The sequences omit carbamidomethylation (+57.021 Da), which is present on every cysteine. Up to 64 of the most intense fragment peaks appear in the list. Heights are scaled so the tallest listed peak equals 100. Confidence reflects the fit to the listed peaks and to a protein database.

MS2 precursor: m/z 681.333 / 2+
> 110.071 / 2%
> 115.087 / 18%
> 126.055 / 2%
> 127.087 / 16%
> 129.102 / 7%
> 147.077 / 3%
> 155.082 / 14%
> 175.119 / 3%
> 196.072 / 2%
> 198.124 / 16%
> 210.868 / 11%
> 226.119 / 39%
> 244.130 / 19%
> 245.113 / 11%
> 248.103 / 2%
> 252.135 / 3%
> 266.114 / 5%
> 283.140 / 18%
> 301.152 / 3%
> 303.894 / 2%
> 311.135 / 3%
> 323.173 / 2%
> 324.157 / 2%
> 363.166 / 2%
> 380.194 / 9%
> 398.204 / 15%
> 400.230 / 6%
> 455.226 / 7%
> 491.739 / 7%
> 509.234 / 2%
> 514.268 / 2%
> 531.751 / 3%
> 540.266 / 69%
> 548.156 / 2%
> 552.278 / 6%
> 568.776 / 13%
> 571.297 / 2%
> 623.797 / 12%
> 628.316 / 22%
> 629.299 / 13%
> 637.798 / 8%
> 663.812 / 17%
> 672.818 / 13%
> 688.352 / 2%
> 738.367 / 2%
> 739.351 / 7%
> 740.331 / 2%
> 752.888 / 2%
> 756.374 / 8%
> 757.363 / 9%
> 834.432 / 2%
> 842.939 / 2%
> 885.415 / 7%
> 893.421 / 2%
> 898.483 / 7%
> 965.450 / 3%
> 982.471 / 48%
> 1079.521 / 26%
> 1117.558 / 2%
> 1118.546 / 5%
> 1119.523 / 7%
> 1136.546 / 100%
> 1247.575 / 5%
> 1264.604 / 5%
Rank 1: PQGPPQ(+0.98)QGGNRPQ
Estimated confidence: 70%
Other candidates: PQGPPQQ(+0.98)GGNRPQ, 25%
Positional isomers that this scan does not fully resolve.
Protein match: Basic salivary proline-rich protein 1 (PRB1, P04280)
Organism: Homo sapiens
Labelled peaks, taking the likeliest candidate: int GP-CO (127.087); y1 (147.077); int GP (155.082); a2 (198.124); b2 (226.119); y2 (244.130); int GPP (252.135); b3-NH3 (266.114); b3 (283.140); int PPQ(+0.98) (324.157); b4-NH3 (363.166); b4 (380.194); y3 (400.230); y9^2+ (491.739); int PPQ(+0.98)QG (509.234); y4 (514.268); y10-NH3^2+ (531.751); y10^2+ (540.266); y11^2+ (568.776); y5 (571.297); y6 (628.316); prec-NH3^2+ (672.818); y7-NH3 (739.351); y7 (756.374); y8 (885.415); y9-NH3 (965.450); y9 (982.471); y10 (1079.521); y11-NH3 (1119.523); y11 (1136.546); y12-NH3 (1247.575); y12 (1264.604)

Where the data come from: The analysed material came from Homo sapiens. Fragment ions were generated by HCD.